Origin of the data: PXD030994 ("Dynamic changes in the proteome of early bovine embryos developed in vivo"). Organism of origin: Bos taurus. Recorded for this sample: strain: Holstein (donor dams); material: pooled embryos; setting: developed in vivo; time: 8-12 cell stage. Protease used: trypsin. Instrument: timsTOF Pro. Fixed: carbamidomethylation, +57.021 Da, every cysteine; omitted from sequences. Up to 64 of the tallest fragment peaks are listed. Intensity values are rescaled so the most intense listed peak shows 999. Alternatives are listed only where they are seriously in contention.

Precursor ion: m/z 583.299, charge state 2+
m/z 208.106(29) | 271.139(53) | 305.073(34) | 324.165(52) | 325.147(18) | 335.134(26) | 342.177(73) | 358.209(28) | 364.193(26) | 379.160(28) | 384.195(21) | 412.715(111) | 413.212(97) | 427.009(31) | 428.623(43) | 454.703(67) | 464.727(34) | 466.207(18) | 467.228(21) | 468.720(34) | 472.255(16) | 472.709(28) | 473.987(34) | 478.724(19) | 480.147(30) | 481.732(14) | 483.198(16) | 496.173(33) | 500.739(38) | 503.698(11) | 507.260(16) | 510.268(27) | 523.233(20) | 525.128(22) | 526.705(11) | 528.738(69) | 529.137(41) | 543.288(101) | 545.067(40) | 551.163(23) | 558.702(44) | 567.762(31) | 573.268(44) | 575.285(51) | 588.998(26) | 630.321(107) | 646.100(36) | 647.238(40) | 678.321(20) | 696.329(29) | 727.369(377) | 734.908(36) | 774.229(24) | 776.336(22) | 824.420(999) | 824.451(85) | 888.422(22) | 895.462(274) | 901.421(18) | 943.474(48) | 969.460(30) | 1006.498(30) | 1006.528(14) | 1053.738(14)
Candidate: AAQAPPSAGGPGGK
Certainty: confident, 99%
Other contenders: none
PTMs: none; Cleavages seen: 7 of 13; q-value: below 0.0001; Measured neutral mass: 1164.583 Da; Order not fixed by the main ion series: A1-Q3, P11-K14
Annotated peaks: 271.139: b3 | 324.165: b4-18 | 325.147: b4-17 | 342.177: b4 | 358.209: y4 | 364.193: y9^2 | 412.715: y10^2 | 467.228: internal PPSAGG | 472.255: y6 | 543.288: y7 | 630.321: y8 | 727.369: y9 | 824.420: y10 | 888.422: b11-17 | 895.462: y11 | 1006.498: y12-17